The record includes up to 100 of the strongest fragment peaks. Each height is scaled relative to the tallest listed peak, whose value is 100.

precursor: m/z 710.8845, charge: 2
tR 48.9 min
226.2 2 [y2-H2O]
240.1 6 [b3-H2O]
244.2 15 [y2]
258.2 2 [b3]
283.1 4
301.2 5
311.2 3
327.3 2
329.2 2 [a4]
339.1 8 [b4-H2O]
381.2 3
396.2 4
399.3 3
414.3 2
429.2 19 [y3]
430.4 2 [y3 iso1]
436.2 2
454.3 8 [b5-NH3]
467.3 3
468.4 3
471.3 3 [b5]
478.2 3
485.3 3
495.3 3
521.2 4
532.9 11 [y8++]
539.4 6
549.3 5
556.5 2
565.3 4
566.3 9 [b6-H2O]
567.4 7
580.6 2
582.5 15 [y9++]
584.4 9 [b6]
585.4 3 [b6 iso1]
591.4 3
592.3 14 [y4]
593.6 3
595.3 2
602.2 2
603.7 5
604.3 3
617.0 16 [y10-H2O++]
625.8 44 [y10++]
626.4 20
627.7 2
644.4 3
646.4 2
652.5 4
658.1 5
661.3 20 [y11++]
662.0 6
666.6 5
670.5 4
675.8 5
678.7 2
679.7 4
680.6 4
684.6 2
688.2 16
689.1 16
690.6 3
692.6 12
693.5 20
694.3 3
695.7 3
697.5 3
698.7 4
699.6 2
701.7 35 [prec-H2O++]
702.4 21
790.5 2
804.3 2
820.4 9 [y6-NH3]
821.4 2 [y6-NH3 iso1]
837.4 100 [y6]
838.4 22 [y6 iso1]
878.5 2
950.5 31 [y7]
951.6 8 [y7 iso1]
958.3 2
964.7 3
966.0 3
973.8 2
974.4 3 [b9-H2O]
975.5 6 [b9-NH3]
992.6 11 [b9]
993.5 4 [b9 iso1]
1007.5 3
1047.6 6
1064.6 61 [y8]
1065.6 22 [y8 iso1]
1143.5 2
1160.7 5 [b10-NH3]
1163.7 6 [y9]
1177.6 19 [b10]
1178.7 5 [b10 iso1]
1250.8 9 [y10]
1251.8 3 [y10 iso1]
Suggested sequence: VASVNIMNYK[+57.0215]PK (strong, 90%)
Calculated monoisotopic mass: 1419.7544 Da
Precursor mass error: +0.0 ppm
Share of listed intensity explained: 66%
Source protein: Large ribosomal subunit protein uL23 (rplW, A6QJ90)
Protein positions: 50-61
Species: Staphylococcus aureus
Measured neutral mass: 1419.754 Da
Order taken from the database: M7-N8, P11-K12

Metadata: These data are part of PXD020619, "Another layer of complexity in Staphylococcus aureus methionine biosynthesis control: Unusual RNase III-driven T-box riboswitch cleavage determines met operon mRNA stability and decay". This sample is of Staphylococcus aureus subsp. aureus str. Newman origin. The sample: strain: Newman; material: cells; medium: chemically defined medium without methionine; treatment: methionine addition after methionine deprivation; dose: 10 mM methionine; time: 240 min after methionine addition; method: Orbitrap Elite, label-free. Proteins were subjected to digestion with trypsin. Precursors were fragmented using CID. Fragment masses are of low resolution, good to about 0.5 m/z.